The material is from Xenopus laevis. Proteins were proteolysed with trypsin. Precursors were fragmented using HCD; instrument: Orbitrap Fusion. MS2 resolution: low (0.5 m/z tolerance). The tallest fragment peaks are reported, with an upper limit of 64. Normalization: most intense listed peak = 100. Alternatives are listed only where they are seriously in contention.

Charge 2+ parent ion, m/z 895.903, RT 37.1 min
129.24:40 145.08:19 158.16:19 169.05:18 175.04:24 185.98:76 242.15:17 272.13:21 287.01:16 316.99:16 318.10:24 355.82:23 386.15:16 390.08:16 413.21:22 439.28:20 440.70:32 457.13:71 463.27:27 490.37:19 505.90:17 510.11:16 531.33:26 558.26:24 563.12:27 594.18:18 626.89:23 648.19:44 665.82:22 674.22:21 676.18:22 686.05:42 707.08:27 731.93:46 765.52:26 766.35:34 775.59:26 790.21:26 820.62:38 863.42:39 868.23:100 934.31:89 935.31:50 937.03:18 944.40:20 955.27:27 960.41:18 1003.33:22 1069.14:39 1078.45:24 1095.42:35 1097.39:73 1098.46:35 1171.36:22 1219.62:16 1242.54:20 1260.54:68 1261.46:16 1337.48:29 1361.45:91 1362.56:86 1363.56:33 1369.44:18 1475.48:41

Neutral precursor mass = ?
1789.791 Da = 2 × (m/z − 1.00728).

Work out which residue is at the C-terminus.
Arginine (R).

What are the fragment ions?
175.04,y1
457.13,y4
558.26,y5
934.31,y9
1097.39,y10
1260.54,y11
1361.45,y12
185.98,b2
316.99,b3
944.40,b8
169.05,b2-NH3
413.21,b4-NH3
676.18,b6-H2O
935.31,y9+i
1098.46,y10+i
1261.46,y11+i
1362.56,y12+i

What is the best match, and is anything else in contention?
1. GQMLTYYSDSSTPQGR, 0.99

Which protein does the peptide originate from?
Upk1b-prov protein (upk1a.S, Q6DDY2), residues 122 to 137 (not unique: other genes encoding it, 2).

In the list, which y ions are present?
y1, y4, y5, y9, y10, y11 and y12.

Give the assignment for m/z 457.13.
The m/z 457.13 peak is y4, meaning the last 4 residues (PQGR), charge 1+.